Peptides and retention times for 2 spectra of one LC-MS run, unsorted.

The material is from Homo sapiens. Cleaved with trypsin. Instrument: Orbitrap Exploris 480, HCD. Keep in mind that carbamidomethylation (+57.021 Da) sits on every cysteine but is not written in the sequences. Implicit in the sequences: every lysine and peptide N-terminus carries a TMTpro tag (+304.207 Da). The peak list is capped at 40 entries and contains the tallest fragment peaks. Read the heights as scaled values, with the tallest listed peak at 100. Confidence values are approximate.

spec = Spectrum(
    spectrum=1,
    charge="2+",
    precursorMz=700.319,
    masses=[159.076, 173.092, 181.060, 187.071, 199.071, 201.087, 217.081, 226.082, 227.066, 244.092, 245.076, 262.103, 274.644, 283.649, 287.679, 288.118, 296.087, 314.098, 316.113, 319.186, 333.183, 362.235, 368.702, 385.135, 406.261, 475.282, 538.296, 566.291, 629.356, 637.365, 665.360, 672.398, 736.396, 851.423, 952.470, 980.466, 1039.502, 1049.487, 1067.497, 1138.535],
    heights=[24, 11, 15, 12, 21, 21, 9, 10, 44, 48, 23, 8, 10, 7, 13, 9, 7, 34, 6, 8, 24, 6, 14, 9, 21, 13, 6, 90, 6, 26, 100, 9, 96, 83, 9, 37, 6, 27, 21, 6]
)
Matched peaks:
b3 665.360
b4 736.396
b2 566.291
b5 851.423
y2-H2O 244.092
b6 980.466
b7-H2O 1049.487
a3 637.365
internal-SA 159.076
y2-NH3 245.076
internal-AE 201.087
internal-ES-H2O 199.071
b7 1067.497
b1 406.261
internal-AD 187.071
internal-AE-CO 173.092
internal-ES 217.081
internal-ESA 288.118
a6 952.470
y2 262.103
b8 1138.535
y3-NH3 316.113
a2 538.296
a7 1039.502
Sequence: TCVADESAEN [very strong]
tR = 37.1 min

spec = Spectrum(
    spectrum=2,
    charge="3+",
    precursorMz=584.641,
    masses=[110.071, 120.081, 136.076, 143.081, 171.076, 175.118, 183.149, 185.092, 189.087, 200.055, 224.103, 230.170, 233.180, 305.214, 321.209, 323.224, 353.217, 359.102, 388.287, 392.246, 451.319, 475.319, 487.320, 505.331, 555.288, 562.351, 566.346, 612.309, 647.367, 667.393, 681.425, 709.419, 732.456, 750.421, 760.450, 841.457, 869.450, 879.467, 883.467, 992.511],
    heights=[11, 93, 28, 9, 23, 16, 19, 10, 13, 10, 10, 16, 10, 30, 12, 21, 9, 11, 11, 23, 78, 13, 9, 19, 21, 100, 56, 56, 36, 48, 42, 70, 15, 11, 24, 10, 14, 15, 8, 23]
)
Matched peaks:
b3 562.351
immonium F 120.081
y1 451.319
b4 709.419
y2 566.346
y3 667.393
a4 681.425
whole tag 305.214
b1 392.246
b2 505.331
b5 869.450
a5 841.457
b2-H2O 487.320
y5 883.467
Sequence: SLGFCDTTN[+0.9840]K [very strong]
tR = 68.6 min